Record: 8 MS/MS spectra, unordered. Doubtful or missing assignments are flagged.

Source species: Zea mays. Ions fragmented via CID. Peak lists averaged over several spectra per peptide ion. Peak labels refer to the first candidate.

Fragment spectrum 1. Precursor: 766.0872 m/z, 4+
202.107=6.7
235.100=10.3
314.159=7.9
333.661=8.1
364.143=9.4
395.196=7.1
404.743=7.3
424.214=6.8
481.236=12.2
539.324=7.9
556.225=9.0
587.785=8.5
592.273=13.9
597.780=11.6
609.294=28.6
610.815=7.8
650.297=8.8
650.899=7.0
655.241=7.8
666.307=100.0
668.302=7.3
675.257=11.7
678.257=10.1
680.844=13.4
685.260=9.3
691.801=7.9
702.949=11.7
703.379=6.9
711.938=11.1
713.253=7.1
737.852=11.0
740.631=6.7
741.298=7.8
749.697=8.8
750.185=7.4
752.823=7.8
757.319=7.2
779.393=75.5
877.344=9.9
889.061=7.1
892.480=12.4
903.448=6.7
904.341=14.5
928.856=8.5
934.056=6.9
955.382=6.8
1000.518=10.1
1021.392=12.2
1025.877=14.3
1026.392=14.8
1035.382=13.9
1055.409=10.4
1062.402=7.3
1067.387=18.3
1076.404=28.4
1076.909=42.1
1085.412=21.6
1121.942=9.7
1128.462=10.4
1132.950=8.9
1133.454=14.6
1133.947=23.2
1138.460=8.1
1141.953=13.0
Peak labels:
- y(4), 424.214
- y(5) +G, 481.236
- y(6) +Q, 609.294
- y(7) +G, 666.307
- y(7)++, 333.661
- y(8) +I, 779.393
- y(9) +L, 892.480
- b(3) +DFT, 364.143
- b(8), 955.382
- b(18)++, 1085.412
- b(19)++ +L, 1141.953
- y(6)-NH3, 592.273
- b(17)-H2O++, 1025.877
- b(17)-NH3++, 1026.392
- b(18)-H2O++, 1076.404
- b(18)-NH3++, 1076.909
- b(19)-H2O++, 1132.950
- b(19)-NH3++, 1133.454
- a(2), 235.100
- b(19)-NH3++ isotope, 1133.947
Proposed sequence: DFTFDELSHC[Carbamidomethyl]THDFNDSTLIGQGGYGK
How sure: 0.90
Not ruled out: -
Theoretical neutral mass: 3060.3196 Da

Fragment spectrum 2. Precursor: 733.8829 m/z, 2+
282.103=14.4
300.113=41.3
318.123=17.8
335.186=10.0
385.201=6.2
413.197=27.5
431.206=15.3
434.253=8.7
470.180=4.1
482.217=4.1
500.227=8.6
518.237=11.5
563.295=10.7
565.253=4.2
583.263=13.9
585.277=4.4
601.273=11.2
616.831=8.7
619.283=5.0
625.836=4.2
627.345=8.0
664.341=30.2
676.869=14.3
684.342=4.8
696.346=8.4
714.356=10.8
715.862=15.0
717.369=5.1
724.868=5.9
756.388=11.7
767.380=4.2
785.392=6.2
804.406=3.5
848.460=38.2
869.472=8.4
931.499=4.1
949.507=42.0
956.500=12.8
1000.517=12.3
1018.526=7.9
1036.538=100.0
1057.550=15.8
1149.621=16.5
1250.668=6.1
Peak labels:
- y(3) +TSK, 335.186
- y(4) +V, 434.253
- y(5) +E, 563.295
- y(6) +T, 664.341
- y(8) +LA, 848.460
- y(9) +T, 949.507
- y(10) +S, 1036.538
- y(11) +I, 1149.621
- y(12) +T, 1250.668
- y(12)++, 625.836
- b(3) +DTT, 318.123
- b(4) +I, 431.206
- b(5) +S, 518.237
- b(6) +T, 619.283
- y(7)-H2O, 717.369
- y(9)-H2O, 931.499
- y(10)-H2O, 1018.526
- y(12)-H2O++, 616.831
- b(3)-H2O, 300.113
- b(4)-H2O, 413.197
- b(5)-H2O, 500.227
- b(6)-H2O, 601.273
- b(7)-H2O, 714.356
- b(8)-H2O, 785.392
- p-H2O++, 724.868
Proposed sequence: DTTISTLATEVTSK
How sure: 0.99
Not ruled out: -
Theoretical neutral mass: 1465.7512 Da

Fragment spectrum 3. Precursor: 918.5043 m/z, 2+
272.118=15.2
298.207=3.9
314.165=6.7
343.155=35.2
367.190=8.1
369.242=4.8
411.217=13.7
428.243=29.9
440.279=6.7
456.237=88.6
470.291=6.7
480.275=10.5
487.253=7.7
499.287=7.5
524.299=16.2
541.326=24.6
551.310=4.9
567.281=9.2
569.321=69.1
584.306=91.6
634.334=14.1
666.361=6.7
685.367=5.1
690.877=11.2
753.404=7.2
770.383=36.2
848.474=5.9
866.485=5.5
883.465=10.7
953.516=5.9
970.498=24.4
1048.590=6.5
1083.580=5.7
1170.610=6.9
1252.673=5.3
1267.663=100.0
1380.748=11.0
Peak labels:
- y(4), 487.253
- y(5) +P, 584.306
- y(6) +W, 770.383
- y(7) +I, 883.465
- y(8) +S, 970.498
- y(9) +L, 1083.580
- y(10) +S, 1170.610
- y(11) +P, 1267.663
- y(11)++, 634.334
- y(12) +L, 1380.748
- y(12)++, 690.877
- b(3) +AAE, 272.118
- b(4) +A, 343.155
- b(5) +L, 456.237
- b(6) +L, 569.321
- b(8) +PS, 753.404
- b(9) +L, 866.485
- b(10) +S, 953.516
- b(12) +IW, 1252.673
- y(5)-NH3, 567.281
- b(6)-H2O, 551.310
- b(9)-H2O, 848.474
- b(11)-H2O, 1048.590
- a(5), 428.243
- a(6), 541.326
- int ALL, 298.207
- int EAL, 314.165
Proposed sequence: AAEALLPSLSIWPPSQR
How sure: 0.99
Not ruled out: -
Theoretical neutral mass: 1834.9941 Da

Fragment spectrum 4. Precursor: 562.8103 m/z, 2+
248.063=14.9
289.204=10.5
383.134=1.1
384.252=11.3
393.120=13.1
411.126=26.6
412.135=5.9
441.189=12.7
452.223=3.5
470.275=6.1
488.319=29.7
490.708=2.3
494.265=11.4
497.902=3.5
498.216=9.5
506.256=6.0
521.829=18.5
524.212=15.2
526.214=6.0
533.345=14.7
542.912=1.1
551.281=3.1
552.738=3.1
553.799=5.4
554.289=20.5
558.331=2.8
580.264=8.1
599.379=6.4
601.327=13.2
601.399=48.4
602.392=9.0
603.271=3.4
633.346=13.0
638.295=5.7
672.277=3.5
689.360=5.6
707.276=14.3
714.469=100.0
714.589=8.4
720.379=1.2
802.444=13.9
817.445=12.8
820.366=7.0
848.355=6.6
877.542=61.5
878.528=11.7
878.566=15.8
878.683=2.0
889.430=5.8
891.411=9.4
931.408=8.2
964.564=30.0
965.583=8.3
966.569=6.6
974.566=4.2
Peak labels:
- y(4), 488.319
- y(5) +L, 601.399
- y(6) +L, 714.469
- y(7) +Y, 877.542
- y(8) +S, 964.564
- b(2) +C[Carbamidomethyl]S, 248.063
- b(3) +Y, 411.126
- b(4) +L, 524.212
- y(3)-NH3, 384.252
- b(3)-H2O, 393.120
- a(3), 383.134
- p-H2O++, 553.799
- p-NH3++, 554.289
- b(3) isotope, 412.135
- y(8) isotope, 965.583
Proposed sequence: C[Carbamidomethyl]SYLLSLLR
How sure: 0.99
Not ruled out: -
Theoretical neutral mass: 1123.6060 Da

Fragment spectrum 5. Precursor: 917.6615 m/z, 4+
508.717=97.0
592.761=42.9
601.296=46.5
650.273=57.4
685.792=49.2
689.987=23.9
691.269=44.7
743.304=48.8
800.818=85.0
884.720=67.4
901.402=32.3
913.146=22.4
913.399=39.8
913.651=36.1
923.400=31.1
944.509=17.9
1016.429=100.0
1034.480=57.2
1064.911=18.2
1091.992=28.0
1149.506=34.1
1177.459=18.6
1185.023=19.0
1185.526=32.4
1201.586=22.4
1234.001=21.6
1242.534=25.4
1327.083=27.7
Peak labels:
- y(8), 944.509
- y(10) +PC[Carbamidomethyl], 1201.586
- y(10)++, 601.296
- y(18)++, 1034.480
- y(18)+++, 689.987
- y(19)++ +D, 1091.992
- y(20)++ +D, 1149.506
- y(21)++ +A, 1185.023
- y(22)++ +D, 1242.534
- y(24)+++ +PA, 884.720
- b(6), 691.269
- b(8) +PL, 901.402
- b(9) +D, 1016.429
- b(9)++, 508.717
- b(11)++ +PA, 592.761
- b(12)++ +D, 650.273
- b(13)++ +A, 685.792
- b(14)++ +D, 743.304
- b(15)++ +D, 800.818
- b(22)++, 1177.459
- b(23)++ +L, 1234.001
- p-H2O++++, 913.146
- p-NH3++++, 913.399
- p-NH3++++ isotope, 913.651
- y(21)++ isotope, 1185.526
Proposed sequence: [Acetyl]-ASHHSEPLDPADADDPSDNNPELPC[Carbamidomethyl]PSYHIVTK
How sure: 0.90
Not ruled out: -
Theoretical neutral mass: 3666.6169 Da

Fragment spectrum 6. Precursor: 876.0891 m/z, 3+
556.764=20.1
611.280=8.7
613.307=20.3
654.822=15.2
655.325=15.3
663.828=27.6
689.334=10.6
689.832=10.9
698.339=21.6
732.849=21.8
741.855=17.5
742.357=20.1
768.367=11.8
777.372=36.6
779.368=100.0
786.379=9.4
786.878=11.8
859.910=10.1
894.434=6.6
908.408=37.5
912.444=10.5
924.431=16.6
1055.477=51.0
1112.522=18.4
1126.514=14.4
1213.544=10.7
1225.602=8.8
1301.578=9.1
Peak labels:
- y(5), 611.280
- y(7) +PA, 779.368
- y(8) +E, 908.408
- y(9) +F, 1055.477
- y(10) +A, 1126.514
- y(11) +S, 1213.544
- b(8), 912.444
- b(10) +AE, 1112.522
- b(10)++, 556.764
- b(11) +I, 1225.602
- b(11)++, 613.307
- b(12)++ +T, 663.828
- b(15)++ +SSA, 786.379
- b(16)++ +F, 859.910
- b(17)++ +E, 924.431
- b(8)-H2O, 894.434
- b(12)-H2O++, 654.822
- b(13)-H2O++, 698.339
- b(14)-H2O++, 741.855
- b(15)-H2O++, 777.372
- b(12)-H2O++ isotope, 655.325
- b(14)-H2O++ isotope, 742.357
- b(15)++ isotope, 786.878
Proposed sequence: AFHEQLSVAEITSSAFEPASMM[Oxidation]VK
How sure: 0.45
Not ruled out: AFHEQLSVAEITSSAFEPASM[Oxidation]MVK [0.45]
These differ only in where the modification sits.
Source protein: Tubulin alpha-3 chain (TUBA3, P22275)

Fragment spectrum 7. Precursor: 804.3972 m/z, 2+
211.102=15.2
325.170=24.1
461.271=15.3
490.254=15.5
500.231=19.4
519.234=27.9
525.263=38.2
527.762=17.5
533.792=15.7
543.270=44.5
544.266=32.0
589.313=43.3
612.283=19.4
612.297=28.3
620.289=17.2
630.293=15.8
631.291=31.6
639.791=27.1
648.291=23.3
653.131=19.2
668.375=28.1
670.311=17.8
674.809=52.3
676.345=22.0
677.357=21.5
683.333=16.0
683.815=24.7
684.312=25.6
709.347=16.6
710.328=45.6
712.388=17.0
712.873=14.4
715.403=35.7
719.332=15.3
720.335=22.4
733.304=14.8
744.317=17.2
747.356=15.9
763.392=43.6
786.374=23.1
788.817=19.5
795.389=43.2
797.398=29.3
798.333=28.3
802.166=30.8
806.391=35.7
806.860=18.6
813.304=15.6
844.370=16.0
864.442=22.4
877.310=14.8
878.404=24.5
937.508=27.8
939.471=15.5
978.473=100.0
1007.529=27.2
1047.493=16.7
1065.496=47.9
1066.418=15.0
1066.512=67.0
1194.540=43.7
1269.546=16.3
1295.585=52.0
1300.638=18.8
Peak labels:
- y(4), 490.254
- y(5) +V, 589.313
- y(6) +S, 676.345
- y(7) +S, 763.392
- y(8) +T, 864.442
- y(10) +GG, 978.473
- y(11) +S, 1065.496
- y(12) +E, 1194.540
- y(13) +T, 1295.585
- y(13)++, 648.291
- y(14)++ +A, 683.815
- y(15)++ +A, 719.332
- b(6), 543.270
- b(7) +S, 630.293
- y(11)-H2O, 1047.493
- y(13)-NH3++, 639.791
- y(14)-H2O++, 674.809
- y(15)-H2O++, 710.328
- b(6)-H2O, 525.263
- b(7)-H2O, 612.297
- b(15)-H2O, 1300.638
- p-H2O++, 795.389
- b(6) isotope, 544.266
- y(14)++ isotope, 684.312
Proposed sequence: AVAATESGGTSSVSIDR
How sure: 0.99
Not ruled out: -
Theoretical neutral mass: 1606.7798 Da

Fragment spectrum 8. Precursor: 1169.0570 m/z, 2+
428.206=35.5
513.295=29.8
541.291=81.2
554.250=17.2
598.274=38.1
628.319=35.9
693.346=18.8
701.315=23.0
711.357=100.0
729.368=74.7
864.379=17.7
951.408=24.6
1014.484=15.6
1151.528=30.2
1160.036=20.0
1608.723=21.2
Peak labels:
- y(4), 554.250
- y(5) +F, 701.315
- y(6) +Y, 864.379
- y(7) +S, 951.408
- y(9) +SL, 1151.528
- y(14), 1608.723
- b(5), 428.206
- b(6) +I, 541.291
- b(7) +S, 628.319
- b(8) +T, 729.368
- b(11) +PGM, 1014.484
- b(8)-H2O, 711.357
- a(6), 513.295
- p-H2O++, 1160.036
Proposed sequence: AVEAGISTPGMTASLSYFDTYR
How sure: 0.90
Not ruled out: -
Theoretical neutral mass: 2336.0995 Da